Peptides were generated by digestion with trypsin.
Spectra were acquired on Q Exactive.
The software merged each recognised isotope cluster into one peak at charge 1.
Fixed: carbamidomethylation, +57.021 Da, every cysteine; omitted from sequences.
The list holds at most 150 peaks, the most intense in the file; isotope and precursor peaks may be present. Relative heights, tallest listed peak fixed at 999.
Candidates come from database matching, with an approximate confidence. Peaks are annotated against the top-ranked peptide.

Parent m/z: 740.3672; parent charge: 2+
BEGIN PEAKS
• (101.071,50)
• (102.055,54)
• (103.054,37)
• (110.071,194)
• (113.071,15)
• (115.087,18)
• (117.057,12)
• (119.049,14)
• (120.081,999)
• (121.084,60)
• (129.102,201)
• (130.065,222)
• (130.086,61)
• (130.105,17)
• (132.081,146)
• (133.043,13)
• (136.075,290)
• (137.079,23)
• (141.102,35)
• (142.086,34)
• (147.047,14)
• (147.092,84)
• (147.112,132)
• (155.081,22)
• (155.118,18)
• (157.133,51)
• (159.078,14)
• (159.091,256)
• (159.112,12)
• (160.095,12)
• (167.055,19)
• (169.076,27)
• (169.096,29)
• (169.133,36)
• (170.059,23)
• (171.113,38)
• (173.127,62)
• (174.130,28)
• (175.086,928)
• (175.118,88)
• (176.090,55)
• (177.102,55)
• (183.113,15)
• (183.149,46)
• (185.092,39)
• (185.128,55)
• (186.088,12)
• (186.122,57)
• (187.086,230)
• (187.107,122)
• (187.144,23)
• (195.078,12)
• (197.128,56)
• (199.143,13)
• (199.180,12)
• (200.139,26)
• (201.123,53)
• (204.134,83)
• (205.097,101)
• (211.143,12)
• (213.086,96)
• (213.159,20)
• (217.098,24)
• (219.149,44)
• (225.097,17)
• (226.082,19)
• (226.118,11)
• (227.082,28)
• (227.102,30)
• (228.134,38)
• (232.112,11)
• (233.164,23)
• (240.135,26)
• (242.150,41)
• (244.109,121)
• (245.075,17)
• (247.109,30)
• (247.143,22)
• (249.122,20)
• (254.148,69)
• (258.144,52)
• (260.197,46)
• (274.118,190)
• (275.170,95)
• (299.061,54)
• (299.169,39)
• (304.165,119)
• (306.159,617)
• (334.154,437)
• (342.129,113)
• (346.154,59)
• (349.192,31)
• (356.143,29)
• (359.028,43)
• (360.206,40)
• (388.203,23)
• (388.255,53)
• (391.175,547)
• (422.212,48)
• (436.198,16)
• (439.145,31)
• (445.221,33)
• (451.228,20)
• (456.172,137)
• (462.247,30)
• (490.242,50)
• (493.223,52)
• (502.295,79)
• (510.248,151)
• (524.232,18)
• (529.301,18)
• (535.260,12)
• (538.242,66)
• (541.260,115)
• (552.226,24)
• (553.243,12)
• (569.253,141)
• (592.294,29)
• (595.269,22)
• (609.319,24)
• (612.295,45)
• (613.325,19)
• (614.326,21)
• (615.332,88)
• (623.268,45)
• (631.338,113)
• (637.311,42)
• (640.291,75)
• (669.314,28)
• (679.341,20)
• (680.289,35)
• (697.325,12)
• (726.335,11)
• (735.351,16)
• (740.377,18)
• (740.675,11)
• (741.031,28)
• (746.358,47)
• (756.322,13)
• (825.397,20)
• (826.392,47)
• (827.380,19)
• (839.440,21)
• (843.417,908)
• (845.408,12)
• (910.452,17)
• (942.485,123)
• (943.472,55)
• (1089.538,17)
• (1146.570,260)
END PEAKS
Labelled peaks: 120.08 F immonium, 843.42 y8, 306.16 a2, 391.18 b3, 334.15 b2, 1146.57 y11, 159.09 W immonium, 129.10 y1-H2O, 510.25 a4, 569.25 internal PDENL, 456.17 internal PDEN, 147.11 y1, 942.49 y9, 187.11 y2-NH3, 304.17 internal GFV, 631.34 y6, 342.13 internal PDE, 205.10 internal GF, 213.09 internal PD, 275.17 y3, 204.13 y2, 502.30 y5, 640.29 internal PDENLA, 538.24 b4, 130.09 y1-NH3, 121.08 F immonium isotope, 186.12 y2-H2O, 197.13 internal VP, 185.13 internal LA, 177.10 internal GF-CO, 102.06 E immonium, 388.26 y4, 258.14 y3-NH3, 157.13 internal LA-CO, 490.24 internal WGFV, 422.21 y8 2+, 826.39 y8-NH3, 746.36 y7, 219.15 internal FV-CO, 637.31 b5, 242.15 internal LAG, 185.09 internal PD-CO, 299.17 internal NLA, 228.13 internal NL, 169.13 internal VP-CO, 200.14 internal NL-CO, 609.32 a5, 247.14 internal FV, 613.33 y6-H2O, 245.08 internal DE, 130.11 y1-H2O isotope, 160.10 W immonium isotope
Likeliest peptide: FWGFVPDENLAGK, probability 0.99
Mods: none | Elemental formula: C71H98N16O19 | Error: +0.3 ppm | Share of listed intensity explained: 59% | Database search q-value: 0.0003 | Measured neutral mass: 1478.720 Da